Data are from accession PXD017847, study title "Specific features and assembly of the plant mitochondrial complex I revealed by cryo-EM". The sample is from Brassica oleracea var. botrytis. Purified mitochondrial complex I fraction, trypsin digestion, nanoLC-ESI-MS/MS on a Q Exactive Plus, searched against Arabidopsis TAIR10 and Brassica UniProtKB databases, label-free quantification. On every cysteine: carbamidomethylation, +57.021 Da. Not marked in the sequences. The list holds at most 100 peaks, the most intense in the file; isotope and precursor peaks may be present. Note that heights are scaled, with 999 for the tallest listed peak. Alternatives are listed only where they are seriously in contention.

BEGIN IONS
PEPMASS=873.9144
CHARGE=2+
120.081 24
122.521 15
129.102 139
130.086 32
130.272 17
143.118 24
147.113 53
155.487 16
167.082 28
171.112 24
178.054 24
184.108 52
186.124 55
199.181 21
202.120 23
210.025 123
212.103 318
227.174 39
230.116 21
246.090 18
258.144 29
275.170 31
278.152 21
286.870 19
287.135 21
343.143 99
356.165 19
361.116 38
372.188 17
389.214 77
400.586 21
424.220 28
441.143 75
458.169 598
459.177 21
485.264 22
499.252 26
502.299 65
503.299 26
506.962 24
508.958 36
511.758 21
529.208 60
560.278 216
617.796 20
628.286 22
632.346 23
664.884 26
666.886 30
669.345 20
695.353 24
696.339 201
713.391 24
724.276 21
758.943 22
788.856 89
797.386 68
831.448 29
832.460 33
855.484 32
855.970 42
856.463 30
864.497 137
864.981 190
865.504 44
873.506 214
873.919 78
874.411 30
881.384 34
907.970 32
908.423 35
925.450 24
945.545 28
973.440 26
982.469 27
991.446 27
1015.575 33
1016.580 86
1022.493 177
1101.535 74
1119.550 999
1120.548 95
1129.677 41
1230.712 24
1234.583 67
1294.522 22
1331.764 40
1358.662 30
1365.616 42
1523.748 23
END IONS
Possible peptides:
1. VAPNMDPPQTPSAFM[Oxidation]K [fairly high, 95%]
Modified residues: oxidation on M15
Elemental formula: C76H119N19O24S2
Bonds covered: 9 of 15
Measured neutral mass: 1745.814 Da
Order taken from the database: V1-A2, P3-N4, P11-M15
Annotated peaks: imm(F) (120.08), y1-18 (129.10), y1-17 (130.09), a2 (143.12), y1 (147.11), b2 (171.11), int. PNM (343.14), int. NMD (361.12), int. PPQT (424.22), int. PNMD (458.17), int. PNMD isotope (459.18), y9^2+ (511.76), y10^2+ (560.28), y11^2+ (617.80), b6 (628.29), y6-64 (632.35), y6 (696.34), y14^2+ (788.86), y7 (797.39), prec^2+ (873.92), prec^2+ isotope (874.41), y8-17 (908.42), y8 (925.45), y9 (1022.49), y10-18 (1101.54), y10 (1119.55), y10 isotope (1120.55), y11 (1234.58), y12 (1365.62)